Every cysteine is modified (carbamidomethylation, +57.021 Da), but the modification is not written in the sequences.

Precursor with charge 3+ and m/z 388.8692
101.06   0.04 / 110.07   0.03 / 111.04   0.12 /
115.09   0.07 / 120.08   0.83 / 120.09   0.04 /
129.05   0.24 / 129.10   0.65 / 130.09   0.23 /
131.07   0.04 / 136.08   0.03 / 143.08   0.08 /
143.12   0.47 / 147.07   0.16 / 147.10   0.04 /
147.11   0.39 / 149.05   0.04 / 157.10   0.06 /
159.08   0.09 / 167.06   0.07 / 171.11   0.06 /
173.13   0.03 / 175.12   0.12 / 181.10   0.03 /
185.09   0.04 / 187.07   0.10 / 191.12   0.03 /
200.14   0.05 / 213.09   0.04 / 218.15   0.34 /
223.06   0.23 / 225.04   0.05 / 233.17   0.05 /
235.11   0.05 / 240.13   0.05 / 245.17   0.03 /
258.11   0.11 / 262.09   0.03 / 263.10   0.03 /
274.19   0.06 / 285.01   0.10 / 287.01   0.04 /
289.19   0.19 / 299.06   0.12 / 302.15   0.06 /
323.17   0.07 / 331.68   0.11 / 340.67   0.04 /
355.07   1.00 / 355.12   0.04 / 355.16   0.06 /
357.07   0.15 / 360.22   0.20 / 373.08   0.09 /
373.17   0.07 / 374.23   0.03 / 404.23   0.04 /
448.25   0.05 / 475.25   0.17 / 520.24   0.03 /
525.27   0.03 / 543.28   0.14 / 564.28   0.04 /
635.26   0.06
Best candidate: GLKEDFDAAAK
Est. probability: 99%
Chemical formula: C51H81N13O18 | Precursor error: +3.0 ppm | Bond coverage: 7 of 10 | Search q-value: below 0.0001 | Taxon: Chlamydomonas reinhardtii | Order not fixed by the main ion series: G1-L2, K3-D5
Fragment ions:
120.08 → F immonium
129.10 → y1-H2O
130.09 → y1-NH3
143.12 → a2
147.11 → y1
171.11 → b2
200.14 → y2-H2O
218.15 → y2
258.11 → int. DAA
289.19 → y3
355.16 → int. KED-H2O
360.22 → y4
373.17 → int. KED
475.25 → y5
520.24 → int. KEDF
525.27 → b5-H2O
543.28 → b5

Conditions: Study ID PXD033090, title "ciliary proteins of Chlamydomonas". Source species: Chlamydomonas reinhardtii. Enzymatic digestion was performed using trypsin. Fragmentation: HCD; instrument: Q Exactive HF.